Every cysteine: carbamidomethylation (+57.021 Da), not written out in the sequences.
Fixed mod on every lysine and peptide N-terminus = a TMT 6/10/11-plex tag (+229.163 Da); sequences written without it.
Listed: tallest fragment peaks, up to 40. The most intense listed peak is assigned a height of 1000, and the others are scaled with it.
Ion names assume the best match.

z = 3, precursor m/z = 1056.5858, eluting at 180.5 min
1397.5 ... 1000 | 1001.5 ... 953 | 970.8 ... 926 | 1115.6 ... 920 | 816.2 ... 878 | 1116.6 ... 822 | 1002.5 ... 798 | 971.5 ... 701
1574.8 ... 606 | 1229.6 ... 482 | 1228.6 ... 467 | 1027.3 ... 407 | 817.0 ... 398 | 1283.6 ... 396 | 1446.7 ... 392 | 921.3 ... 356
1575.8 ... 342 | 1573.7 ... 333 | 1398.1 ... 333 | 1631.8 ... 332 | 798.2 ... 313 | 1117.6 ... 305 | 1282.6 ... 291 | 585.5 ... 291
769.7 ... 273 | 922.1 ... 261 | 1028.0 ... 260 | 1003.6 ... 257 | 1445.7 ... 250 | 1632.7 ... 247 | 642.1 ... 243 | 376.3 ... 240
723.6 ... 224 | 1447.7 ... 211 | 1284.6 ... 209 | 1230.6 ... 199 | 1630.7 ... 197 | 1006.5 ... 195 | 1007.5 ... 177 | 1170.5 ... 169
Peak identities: y1 +K (376.3); y6 (1001.5); y7 +N (1115.6); y8 +L (1228.6); y11^2 +PIV (769.7); y12^2 +G (798.2); b6 (1006.5); b8 +YL (1282.6); b8^2 (642.1); b9 +Y (1445.7); b9^2 (723.6); b10 +Q (1573.7); b11 +G (1630.7); b11^2 (816.2); b13^2 +PI (921.3); b14^2 +V (970.8); b15^2 +L (1027.3); y19^2 or b19^2 (1283.6); y7 iso1 (1116.6)
Peptide: FPQYLQYLYQGPIVLNPWDQVK
Reliability: 90%
Alternatives: none found
Theoretical neutral mass: 3166.7261 Da
Precursor mass error: +3.0 ppm
Share of listed intensity explained: 52%
Bond coverage: 10 of 21
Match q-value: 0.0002
Taxon: Bos taurus
Precursor neutral mass: 3166.736 Da
Stretches of unproven order: F1-Q6, Y7-L8, P12-I13, P17-V21

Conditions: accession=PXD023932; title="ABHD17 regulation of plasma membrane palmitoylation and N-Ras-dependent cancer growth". Sample from Homo sapiens. Sample details: strain: OCI-AML3; material: cells. Digestion was done with trypsin. The experiment used CID for fragmentation. Fragment m/z values are accurate only to about 0.5.